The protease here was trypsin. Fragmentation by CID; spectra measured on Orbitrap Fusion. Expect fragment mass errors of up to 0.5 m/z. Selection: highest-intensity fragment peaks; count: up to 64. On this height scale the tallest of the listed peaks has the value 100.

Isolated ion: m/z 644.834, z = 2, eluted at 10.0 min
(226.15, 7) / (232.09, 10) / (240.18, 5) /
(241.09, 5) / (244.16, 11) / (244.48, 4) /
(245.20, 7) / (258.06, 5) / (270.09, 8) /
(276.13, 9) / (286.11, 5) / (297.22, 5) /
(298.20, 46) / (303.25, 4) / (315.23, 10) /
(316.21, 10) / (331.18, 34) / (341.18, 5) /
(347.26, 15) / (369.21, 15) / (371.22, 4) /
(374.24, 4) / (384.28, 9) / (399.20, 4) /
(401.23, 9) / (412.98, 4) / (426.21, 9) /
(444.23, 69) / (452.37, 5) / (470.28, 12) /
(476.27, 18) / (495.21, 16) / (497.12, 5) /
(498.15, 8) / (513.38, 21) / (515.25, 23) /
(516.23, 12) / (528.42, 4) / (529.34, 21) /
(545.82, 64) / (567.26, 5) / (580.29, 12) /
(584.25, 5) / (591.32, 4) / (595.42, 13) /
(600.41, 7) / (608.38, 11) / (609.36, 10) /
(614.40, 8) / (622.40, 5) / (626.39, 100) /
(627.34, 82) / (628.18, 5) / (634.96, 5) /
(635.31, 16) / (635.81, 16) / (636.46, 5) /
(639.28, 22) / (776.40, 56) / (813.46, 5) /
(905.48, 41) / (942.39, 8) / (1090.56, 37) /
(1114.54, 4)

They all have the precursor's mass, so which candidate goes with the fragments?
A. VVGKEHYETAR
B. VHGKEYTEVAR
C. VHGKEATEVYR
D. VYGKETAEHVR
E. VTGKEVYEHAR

Candidate A, VVGKEHYETAR. A count of matched b and y ions gives 13 for A, 5 for B, 7 for C, 3 for D and 7 for E.

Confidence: very high, 99%
Ion assignments: y3 at 347.26, b4 at 384.28, y7-H2O(2+) at 444.23, y4 at 476.27, b5 at 513.38, y9(2+) at 545.82, y10(2+) at 595.42, precursor-H2O(2+) at 635.81, y5 at 639.28, y6 at 776.40, b7 at 813.46, y7 at 905.48, b8 at 942.39, y9 at 1090.56, b10 at 1114.54